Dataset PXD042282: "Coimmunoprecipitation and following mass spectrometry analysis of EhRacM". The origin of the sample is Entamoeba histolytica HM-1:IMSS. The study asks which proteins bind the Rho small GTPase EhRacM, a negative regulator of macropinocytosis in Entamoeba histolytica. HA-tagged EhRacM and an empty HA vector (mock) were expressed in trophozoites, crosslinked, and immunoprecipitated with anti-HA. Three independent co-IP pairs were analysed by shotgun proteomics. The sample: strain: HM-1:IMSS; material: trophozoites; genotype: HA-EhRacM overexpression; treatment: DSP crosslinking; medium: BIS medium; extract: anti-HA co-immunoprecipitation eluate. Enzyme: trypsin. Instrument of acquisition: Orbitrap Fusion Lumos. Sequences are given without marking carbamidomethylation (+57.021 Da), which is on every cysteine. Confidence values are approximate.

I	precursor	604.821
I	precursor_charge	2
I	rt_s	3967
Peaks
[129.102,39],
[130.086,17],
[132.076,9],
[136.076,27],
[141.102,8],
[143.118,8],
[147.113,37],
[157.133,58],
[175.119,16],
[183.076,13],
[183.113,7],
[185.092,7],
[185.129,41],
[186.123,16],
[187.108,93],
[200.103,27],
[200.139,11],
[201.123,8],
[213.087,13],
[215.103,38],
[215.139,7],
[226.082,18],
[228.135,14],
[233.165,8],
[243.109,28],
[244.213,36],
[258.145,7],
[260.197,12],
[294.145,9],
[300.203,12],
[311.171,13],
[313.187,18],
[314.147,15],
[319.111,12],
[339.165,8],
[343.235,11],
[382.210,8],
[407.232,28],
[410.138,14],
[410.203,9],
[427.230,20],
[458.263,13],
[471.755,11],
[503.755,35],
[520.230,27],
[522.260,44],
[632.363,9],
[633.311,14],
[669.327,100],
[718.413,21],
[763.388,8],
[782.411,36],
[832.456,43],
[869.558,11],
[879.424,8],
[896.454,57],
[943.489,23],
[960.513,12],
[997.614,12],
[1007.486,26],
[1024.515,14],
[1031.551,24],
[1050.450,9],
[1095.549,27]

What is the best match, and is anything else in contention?
IAQNIFDM(+15.99)LK (very high)

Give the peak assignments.
129.102 → y1-H2O+
130.086 → y1-NH3+
147.113 → y1+
157.133 → a2+
185.129 → b2+
200.103 → internal AQ
200.139 → internal NI-CO
228.135 → internal NI
243.109 → internal QN
260.197 → y2+
313.187 → b3+
314.147 → internal AQN
343.235 → y3-CH4SO+
407.232 → y3+
410.138 → internal FDM(+15.99)
410.203 → b4-NH3+
427.230 → b4+
458.263 → y4-CH4SO+
503.755 → y8-H2O++
522.260 → y4+
669.327 → y5+
718.413 → y6-CH4SO+
782.411 → y6+
832.456 → y7-CH4SO+
879.424 → y7-NH3+
896.454 → y7+
960.513 → y8-CH4SO+
1007.486 → y8-NH3+
1024.515 → y8+
1031.551 → y9-CH4SO+
1095.549 → y9+

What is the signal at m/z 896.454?
The annotation at m/z 896.454 is y7+, which stands for the last 7 residues (NIFDMLK), charge 1+.